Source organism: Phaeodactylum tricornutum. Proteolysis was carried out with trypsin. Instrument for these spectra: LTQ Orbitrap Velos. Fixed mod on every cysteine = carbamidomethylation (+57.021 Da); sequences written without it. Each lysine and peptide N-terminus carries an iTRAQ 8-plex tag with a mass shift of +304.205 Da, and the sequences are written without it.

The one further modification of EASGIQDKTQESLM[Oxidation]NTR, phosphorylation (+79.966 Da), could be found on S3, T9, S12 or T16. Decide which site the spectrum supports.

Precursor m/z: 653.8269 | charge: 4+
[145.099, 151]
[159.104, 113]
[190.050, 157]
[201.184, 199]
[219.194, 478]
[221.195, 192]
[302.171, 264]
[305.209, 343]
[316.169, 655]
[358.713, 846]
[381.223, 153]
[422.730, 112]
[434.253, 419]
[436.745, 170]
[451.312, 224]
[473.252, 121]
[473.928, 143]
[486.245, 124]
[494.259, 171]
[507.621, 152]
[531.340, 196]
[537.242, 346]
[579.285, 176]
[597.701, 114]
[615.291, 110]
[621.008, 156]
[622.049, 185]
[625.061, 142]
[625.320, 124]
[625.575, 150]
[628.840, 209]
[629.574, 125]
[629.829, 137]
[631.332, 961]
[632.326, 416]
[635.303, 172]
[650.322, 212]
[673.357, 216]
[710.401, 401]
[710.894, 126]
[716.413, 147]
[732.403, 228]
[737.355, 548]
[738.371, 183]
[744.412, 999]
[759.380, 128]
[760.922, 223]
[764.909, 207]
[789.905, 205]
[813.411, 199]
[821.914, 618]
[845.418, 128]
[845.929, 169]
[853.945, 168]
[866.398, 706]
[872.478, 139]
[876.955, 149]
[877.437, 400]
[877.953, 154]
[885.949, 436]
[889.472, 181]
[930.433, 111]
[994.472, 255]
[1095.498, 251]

The location is S3: EAS[Phospho]GIQDKTQESLM[Oxidation]NTR. S3 fits y11 2+ at 821.914, y12 2+ at 885.949 and y9 at 1095.498; the alternative, T9, fails to. Modification at S3 explains y6 at 737.355, y11 2+ at 821.914 and y7 at 866.398; modification at S12 does not. The assignment to S3 agrees with y6 at 737.355, y11 2+ at 821.914 and y7 at 866.398, while the assignment to T16 does not.

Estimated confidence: confident, 99%
Peak labels:
305.21 tag ion
434.25 b1
537.24 y4
631.33 b4-H3PO4
632.33 y5-H2O
650.32 y5
673.36 y6-CH4SO
710.40 b8-H3PO4 2+
737.36 y6
744.41 b5-H3PO4
759.38 b8 2+
760.92 b9-H3PO4 2+
813.41 y11-NH3 2+
821.91 y11 2+
853.95 y12-CH4SO 2+
866.40 y7
872.48 b6-H3PO4
876.96 y12-H2O 2+
877.44 y12-NH3 2+
885.95 y12 2+
889.47 b11-H3PO4 2+
994.47 y8
1095.50 y9